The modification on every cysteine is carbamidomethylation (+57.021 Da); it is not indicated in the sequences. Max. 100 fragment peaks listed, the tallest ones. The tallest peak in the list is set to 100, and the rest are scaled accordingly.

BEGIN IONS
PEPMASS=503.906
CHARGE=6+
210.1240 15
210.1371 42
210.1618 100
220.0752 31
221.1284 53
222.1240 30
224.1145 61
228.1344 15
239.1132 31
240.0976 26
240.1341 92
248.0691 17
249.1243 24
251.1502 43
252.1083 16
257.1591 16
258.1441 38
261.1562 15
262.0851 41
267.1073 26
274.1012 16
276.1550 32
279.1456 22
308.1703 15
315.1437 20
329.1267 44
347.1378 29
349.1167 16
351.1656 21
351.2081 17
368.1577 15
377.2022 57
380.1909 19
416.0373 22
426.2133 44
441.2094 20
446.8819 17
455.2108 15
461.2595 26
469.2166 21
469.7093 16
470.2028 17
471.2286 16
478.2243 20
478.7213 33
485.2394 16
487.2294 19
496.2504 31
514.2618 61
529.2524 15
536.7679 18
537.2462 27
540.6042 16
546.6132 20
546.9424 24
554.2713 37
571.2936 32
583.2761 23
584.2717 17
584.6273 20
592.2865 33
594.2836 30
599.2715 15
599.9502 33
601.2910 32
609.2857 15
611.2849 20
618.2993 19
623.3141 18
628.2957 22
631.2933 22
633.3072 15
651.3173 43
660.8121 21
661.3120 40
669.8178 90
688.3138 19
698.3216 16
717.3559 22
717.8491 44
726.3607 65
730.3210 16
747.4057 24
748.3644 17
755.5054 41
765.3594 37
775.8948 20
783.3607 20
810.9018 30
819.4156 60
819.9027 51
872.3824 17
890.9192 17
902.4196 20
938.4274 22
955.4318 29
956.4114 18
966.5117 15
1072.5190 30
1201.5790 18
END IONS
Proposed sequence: EKWQQ[Deamidated]GNTFTCSVLHEGLHNHHTEK (about even, 50%); alternatively EKWQQGN[Deamidated]TFTCSVLHEGLHNHHTEK (about even, 40%); alternatively EKWQ[Deamidated]QGNTFTCSVLHEGLHNHHTEK (less likely, 5%)
The site of the modification is ambiguous.
Ions assigned under the best match: 220.08: internal CS-CO, 224.11: internal HN-CO, 239.11: internal HT, 240.13: b2-H2O, 248.07: internal CS, 249.12: y4-NH3++, 251.15: internal LH, 252.11: internal HN, 258.14: b2, 262.09: internal TC, 267.11: internal HE, 276.16: y2, 308.17: internal GLH, 315.14: internal WQ, 329.13: internal CSV-H2O, 347.14: internal CSV, 349.12: internal TCS, 351.17: b5++, 368.16: internal HTE, 377.20: y3, 380.19: internal LHE, 426.21: b3-H2O, 446.88: y11+++, 478.22: b8-H2O++, 487.23: b8++, 496.25: y4-H2O, 514.26: y4, 536.77: y9++, 546.61: y14+++, 546.94: y14+++ iso1, 554.27: b4-H2O, 592.29: y10-H2O++, 599.95: y15+++, 601.29: y10++, 611.28: b10++, 633.31: y5-H2O, 651.32: y5, 660.81: y11-H2O++, 661.31: y11-NH3++, 669.82: y11++, 717.36: y12-H2O++, 717.85: y12-NH3++, 726.36: y12++, 765.36: y6, 775.89: y13++, 810.90: y14-NH3++, 819.42: y14++, 872.38: b7, 890.92: y15-NH3++, 902.42: y7, 955.43: b8-H2O, 956.41: b8-NH3, 1072.52: y9, 1201.58: y10

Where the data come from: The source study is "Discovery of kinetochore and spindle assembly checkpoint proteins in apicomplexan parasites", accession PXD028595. Biological source: Plasmodium berghei anka. Conditions of this sample: strain: ANKA; extract: immunoprecipitation (on-bead digest). The experiment used Q Exactive HF as its mass spectrometer.